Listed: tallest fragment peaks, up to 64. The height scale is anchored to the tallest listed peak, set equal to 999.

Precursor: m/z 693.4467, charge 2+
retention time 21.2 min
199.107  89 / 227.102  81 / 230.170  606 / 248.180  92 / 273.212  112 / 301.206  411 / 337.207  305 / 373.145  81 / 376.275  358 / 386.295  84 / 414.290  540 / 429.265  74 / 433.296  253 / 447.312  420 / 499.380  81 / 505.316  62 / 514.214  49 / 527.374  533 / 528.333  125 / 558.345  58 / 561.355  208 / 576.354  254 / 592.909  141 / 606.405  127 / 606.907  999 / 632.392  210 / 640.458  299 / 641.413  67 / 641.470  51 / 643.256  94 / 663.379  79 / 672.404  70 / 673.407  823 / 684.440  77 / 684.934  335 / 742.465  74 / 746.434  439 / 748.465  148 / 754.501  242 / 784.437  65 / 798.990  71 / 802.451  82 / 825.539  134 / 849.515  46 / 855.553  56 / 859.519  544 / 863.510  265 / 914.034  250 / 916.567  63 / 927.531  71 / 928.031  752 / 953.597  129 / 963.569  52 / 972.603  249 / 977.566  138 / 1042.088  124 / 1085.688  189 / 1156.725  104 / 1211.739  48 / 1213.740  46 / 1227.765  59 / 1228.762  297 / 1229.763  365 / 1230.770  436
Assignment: [TMT6plex]-ALILNAQGK[TMT6plex] (99%)
Modified residues: a TMT 6/10/11-plex tag on the N-terminus and a TMT 6/10/11-plex tag on K9
Chemical formula: C57[13C]8H114N14[15N]2O16
Theoretical neutral mass: 1384.8808 Da
Mass error: -1.4 ppm
Matched intensity: 44%
Cleavages seen: 8 of 8
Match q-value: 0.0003
Protein: N-terminal acetyltransferase-like protein (CTHT_0031530, G0S4M4)
Position in protein: 50-58
Taxon: Chaetomium thermophilum
Observed mass: 1384.879 Da
Order not fixed by the main ion series: none
Peaks accounted for:
tag ion 230.170
a(1)+ 273.212
b(1)+ 301.206
y(1)+ 376.275
a(2)+ 386.295
b(2)+ 414.290
y(2)+ 433.296
a(3)+ 499.380
b(3)+ 527.374
y(3)+ 561.355
y(4)+ 632.392
b(4)+ 640.458
p-H2O++ 684.440
p-NH3++ 684.934
y(5)+ 746.434
b(5)+ 754.501
b(6)+ 825.539
y(6)+ 859.519
b(7)+ 953.597
y(7)+ 972.603
y(8)+ 1085.688

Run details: The sample was prepared from Thermochaetoides thermophila. Conditions of this sample: strain: CGMCC 3.17990; material: mycelium; medium: CCM medium; time: 3 days growth; temperature: 30, 50 and 55 °C mixed in one TMT set; fraction: 11. Proteolytic enzyme: trypsin. Instrument used: Q Exactive Plus. Fragmentation used: HCD.